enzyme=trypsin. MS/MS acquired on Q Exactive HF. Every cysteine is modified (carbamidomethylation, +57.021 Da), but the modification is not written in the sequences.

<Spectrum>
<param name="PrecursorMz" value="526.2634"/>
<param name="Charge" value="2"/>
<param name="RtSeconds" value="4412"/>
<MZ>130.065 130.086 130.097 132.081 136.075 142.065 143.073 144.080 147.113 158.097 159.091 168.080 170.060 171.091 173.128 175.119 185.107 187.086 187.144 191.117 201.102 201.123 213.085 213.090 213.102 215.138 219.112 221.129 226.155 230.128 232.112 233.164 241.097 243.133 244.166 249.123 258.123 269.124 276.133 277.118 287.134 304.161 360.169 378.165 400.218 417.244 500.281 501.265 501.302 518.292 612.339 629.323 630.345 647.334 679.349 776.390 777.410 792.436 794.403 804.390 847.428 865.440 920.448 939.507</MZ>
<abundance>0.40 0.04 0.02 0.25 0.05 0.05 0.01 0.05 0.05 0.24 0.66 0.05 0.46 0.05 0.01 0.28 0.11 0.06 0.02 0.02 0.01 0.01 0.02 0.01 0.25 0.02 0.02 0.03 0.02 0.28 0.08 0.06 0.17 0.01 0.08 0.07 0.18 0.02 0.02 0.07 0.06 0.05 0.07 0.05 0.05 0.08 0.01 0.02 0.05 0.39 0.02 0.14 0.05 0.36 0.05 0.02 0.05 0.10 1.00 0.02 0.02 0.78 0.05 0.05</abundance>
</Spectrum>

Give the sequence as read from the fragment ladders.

The neutral mass is 1050.512 Da for the 2+ precursor at m/z 526.2634.

We read the y series from the C-terminus, starting from water plus a proton (19.018):
y1 175.119: +156.101 = R
y2 304.161: +129.042 = E
y3 417.244: +113.083 = L/I
y4 518.292: +101.048 = T
y5 647.334: +129.042 = E
y6 794.403: +147.069 = F
y7 865.440: +71.037 = A
From the last y ion to the intact peptide (MH+): 186.08 = W

WAFETLER matches; calculated mass 1050.513 Da. The mass differences alone cannot distinguish L from I.

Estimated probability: 99%
Fragment ions: 159.09 W immonium, 175.12 y1, 187.14 int(TL-CO), 191.12 int(AF-CO), 215.14 int(TL), 219.11 int(AF), 230.13 a2, 243.13 int(LE), 249.12 int(FE-CO), 258.12 b2, 277.12 int(FE), 287.13 y2-NH3, 304.16 y2, 378.17 int(FET), 400.22 y3-NH3, 417.24 y3, 500.28 y4-H2O, 501.27 y4-NH3, 518.29 y4, 629.32 y5-H2O, 647.33 y5, 776.39 y6-H2O, 794.40 y6, 847.43 y7-H2O, 865.44 y7